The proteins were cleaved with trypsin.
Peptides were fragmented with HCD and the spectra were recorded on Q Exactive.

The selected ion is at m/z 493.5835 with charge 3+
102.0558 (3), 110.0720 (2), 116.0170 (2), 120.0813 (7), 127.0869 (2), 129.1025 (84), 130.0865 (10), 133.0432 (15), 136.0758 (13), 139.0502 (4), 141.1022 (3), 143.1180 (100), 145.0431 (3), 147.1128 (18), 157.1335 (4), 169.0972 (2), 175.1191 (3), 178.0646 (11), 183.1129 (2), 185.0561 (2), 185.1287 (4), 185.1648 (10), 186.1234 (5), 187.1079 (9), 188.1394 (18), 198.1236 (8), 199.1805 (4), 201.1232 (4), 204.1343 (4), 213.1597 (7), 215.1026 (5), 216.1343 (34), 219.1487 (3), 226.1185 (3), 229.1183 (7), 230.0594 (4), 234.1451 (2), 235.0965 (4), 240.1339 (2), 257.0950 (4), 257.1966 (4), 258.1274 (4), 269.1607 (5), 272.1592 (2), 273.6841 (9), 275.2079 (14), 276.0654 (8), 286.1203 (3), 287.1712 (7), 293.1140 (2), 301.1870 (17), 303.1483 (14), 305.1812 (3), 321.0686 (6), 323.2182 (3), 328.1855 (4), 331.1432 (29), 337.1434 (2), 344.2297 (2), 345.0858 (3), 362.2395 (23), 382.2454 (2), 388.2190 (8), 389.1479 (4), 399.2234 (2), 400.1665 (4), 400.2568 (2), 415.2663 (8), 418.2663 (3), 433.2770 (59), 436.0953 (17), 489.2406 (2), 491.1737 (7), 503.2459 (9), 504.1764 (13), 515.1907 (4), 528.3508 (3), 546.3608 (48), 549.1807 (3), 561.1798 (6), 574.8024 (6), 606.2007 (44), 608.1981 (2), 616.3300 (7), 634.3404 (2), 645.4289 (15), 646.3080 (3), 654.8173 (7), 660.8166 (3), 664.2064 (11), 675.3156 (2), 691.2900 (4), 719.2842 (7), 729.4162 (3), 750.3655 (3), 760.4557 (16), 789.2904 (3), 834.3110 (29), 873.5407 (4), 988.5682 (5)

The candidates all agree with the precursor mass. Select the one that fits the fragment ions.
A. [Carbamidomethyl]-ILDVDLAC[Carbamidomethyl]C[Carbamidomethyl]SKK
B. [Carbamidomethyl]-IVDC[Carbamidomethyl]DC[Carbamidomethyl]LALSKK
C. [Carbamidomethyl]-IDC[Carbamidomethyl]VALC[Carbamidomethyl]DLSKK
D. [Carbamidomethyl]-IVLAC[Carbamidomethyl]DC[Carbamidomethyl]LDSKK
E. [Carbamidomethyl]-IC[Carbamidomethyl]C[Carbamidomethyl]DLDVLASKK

Candidate E, [Carbamidomethyl]-IC[Carbamidomethyl]C[Carbamidomethyl]DLDVLASKK.

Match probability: 90%
Labelled peaks: 129.1025 y1-H2O, 130.0865 y1-NH3, 133.0432 imm. C(cam), 143.1180 a1, 147.1128 y1, 157.1335 LA-CO internal, 185.1287 LA internal, 185.1648 VL-CO internal, 187.1079 DV-CO internal, 188.1394 SK-CO internal, 198.1236 SK-H2O internal, 201.1232 DL-CO internal, 213.1597 VL internal, 215.1026 DV internal, 216.1343 SK internal, 229.1183 DL internal, 257.1966 y2-H2O, 269.1607 ASK-H2O internal, 272.1592 LAS internal, 273.6841 y5^2+, 275.2079 y2, 276.0654 C[Carbamidomethyl]D internal, 287.1712 ASK internal, 303.1483 a2, 321.0686 C[Carbamidomethyl]C[Carbamidomethyl] internal, 323.2182 y6^2+, 328.1855 LDV internal, 331.1432 b2, 344.2297 y3-H2O, 362.2395 y3, 389.1479 C[Carbamidomethyl]DL internal, 399.2234 DVLA internal, 400.2568 LASK internal, 415.2663 y4-H2O, 433.2770 y4, 436.0953 C[Carbamidomethyl]C[Carbamidomethyl]D internal, 491.1737 b3, 504.1764 C[Carbamidomethyl]DLD internal, 528.3508 y5-H2O, 546.3608 y5, 549.1807 C[Carbamidomethyl]C[Carbamidomethyl]DL internal, 574.8024 y10^2+, 606.2007 b4, 645.4289 y6, 646.3080 y11-NH3^2+, 654.8173 y11^2+, 691.2900 a5, 719.2842 b5, 760.4557 y7, 834.3110 b6, 873.5407 y8, 988.5682 y9